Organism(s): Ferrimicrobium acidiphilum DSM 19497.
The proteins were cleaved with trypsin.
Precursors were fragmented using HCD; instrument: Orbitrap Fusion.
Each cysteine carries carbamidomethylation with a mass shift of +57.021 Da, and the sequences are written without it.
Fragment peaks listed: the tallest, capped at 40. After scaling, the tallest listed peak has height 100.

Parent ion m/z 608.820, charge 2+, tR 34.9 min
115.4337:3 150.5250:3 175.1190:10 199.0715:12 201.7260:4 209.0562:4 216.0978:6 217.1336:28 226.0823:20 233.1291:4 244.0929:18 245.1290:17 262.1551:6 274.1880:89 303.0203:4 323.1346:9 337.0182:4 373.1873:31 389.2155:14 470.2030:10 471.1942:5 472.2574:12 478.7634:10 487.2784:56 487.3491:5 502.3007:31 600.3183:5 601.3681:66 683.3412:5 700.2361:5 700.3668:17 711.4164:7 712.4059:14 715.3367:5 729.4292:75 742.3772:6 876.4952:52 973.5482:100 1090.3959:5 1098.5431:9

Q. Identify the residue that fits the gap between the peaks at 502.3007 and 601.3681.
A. Here the gap is 99.0674, a match for valine (V) with its residue mass of 99.0684.

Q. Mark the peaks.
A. 175.1190 = y1 +R, 274.1880 = y2 +V, 389.2155 = y3 +D, 502.3007 = y4 +I, 601.3681 = y5 +V, 729.4292 = y6 +Q, 876.4952 = y7 +F, 973.5482 = y8 +P, 487.2784 = y8++, 244.0929 = b2 +EN, 715.3367 = b6, 711.4164 = y6-H2O, 712.4059 = y6-NH3, 478.7634 = y8-NH3++, 226.0823 = b2-H2O, 323.1346 = b3-H2O, 470.2030 = b4-H2O, 216.0978 = a2, 217.1336 = internal-PF-CO, 245.1290 = internal-PF, 373.1873 = internal-PFQ, 472.2574 = internal-PFQV, 700.3668 = internal-PFQVID

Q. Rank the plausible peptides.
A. ENPFQVIDVR [near certain, 99%]

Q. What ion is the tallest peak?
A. The signal at m/z 973.5482 corresponds to y8, namely the last 8 residues (PFQVIDVR), charge 1+.

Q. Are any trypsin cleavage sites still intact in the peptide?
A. No missed sites.

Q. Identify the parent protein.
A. NAD dependent epimerase/dehydratase family protein (FEAC_21240, A0A0D8FSM1), residues 187 to 196.